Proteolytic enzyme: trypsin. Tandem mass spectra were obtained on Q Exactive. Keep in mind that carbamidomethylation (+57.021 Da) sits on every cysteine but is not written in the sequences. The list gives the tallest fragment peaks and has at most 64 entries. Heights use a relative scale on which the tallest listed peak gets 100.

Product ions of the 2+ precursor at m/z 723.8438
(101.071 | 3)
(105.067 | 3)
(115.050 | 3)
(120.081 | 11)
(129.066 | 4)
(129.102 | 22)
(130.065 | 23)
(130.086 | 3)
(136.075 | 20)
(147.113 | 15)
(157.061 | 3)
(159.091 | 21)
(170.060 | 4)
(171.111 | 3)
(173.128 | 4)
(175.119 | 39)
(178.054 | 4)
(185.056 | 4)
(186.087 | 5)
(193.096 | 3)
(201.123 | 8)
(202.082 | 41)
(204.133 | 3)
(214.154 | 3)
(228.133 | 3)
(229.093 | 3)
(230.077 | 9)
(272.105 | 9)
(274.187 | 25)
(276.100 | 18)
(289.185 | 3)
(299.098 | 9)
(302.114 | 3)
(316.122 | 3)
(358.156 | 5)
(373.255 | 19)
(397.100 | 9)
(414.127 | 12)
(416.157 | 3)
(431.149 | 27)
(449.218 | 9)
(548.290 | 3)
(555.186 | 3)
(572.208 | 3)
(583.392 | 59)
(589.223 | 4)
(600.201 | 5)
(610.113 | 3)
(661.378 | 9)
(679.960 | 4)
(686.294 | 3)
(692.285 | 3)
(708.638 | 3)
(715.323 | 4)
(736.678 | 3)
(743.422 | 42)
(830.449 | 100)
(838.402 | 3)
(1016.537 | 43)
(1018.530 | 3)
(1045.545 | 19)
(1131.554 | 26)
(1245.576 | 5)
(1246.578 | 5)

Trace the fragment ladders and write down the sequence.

The precursor, m/z 723.8438 with charge state 2+, has neutral mass 1445.673 Da.

y ladder as read from the C-terminus, with water plus a proton (19.018) as the base:
y1 175.119: +156.101 = R
y2 274.187: +99.068 = V
y3 373.255: +99.068 = V
y5 583.392: +210.137 = a gap, perhaps L/I + P
y6 743.422: +160.030 = C(+57.02)
y7 830.449: +87.027 = S
y8 1016.537: +186.088 = W
y9 1131.554: +115.017 = D
From the final y ion to the whole peptide (MH+): 315.13 = a gap, perhaps E + W

b series, reading in from the N-terminus, initial value a proton (1.007):
b2 202.082: +201.075 = a gap, perhaps N + S
b3 316.122: +114.040 = N
b4 431.149: +115.027 = D

Combined: [gap 201.075]NDWSC[gap 210.137]VVR. These steps give only the mass of each gap.

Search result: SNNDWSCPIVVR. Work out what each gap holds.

Gap 201.075 -> SN (201.075)
Gap 210.137 -> PI (210.137)
The whole peptide comes to 1445.672 Da, against 1445.673 measured.

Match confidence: 99%
Assignments:
159.091	W immonium
175.119	y1
185.056	b2-NH3
202.082	b2
229.093	int NN
230.077	int ND
274.187	y2
299.098	b3-NH3
302.114	int DW
316.122	b3
373.255	y3
414.127	b4-NH3
416.157	int NDW
431.149	b4
583.392	y5
600.201	b5-NH3
715.323	parent-NH3(2+)
743.422	y6
830.449	y7
1016.537	y8
1131.554	y9